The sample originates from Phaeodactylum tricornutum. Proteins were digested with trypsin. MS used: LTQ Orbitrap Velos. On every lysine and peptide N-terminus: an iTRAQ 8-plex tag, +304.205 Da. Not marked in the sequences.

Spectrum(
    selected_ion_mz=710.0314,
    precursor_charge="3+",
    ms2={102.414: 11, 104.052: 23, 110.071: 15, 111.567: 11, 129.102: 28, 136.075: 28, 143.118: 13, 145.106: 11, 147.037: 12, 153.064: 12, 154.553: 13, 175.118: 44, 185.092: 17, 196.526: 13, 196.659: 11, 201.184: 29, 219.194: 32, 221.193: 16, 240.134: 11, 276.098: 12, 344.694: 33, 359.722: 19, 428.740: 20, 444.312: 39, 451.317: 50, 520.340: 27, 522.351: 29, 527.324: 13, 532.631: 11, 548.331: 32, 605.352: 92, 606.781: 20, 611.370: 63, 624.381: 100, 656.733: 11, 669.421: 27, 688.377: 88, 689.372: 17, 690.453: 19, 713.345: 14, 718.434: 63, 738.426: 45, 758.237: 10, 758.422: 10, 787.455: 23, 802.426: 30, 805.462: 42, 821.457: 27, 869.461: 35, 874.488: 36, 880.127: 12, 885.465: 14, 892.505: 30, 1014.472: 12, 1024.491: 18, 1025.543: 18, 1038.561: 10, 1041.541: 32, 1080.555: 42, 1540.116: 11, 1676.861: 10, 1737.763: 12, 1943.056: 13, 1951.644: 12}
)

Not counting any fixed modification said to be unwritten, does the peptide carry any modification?
Yes. Present: oxidation on M11 and oxidation on M17.

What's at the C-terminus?
Arginine [R].

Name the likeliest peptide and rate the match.
SGVGISSMGVM(ox)NPGLVM(ox)R (confidence 98%)

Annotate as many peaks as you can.
104.05: immonium M
153.06: y2-NH3^2
175.12: y1
276.10: internal-SMG
344.69: y6^2
520.34: a3
527.32: y5-CH4SO
548.33: b3
605.35: b4
624.38: y6-CH4SO
688.38: y6
718.43: b5
738.43: y7-CH4SO
787.46: b6-H2O
802.43: y7
805.46: b6
874.49: b7-H2O
892.51: b7
1041.54: y10-CH4SO
1080.56: b9

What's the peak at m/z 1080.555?
m/z: 1080.555 | Ion: b9 | Description: the first 9 residues (SGVGISSMG), charge 1+

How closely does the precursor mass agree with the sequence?
The mass error is -3.3 ppm, as the calculated m/z is 710.0337.

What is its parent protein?
V-type proton ATPase proteolipid subunit (PTTT1_LOCUS17940, A0A8J9SU57), residues 38 to 55.

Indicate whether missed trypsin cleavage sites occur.
No.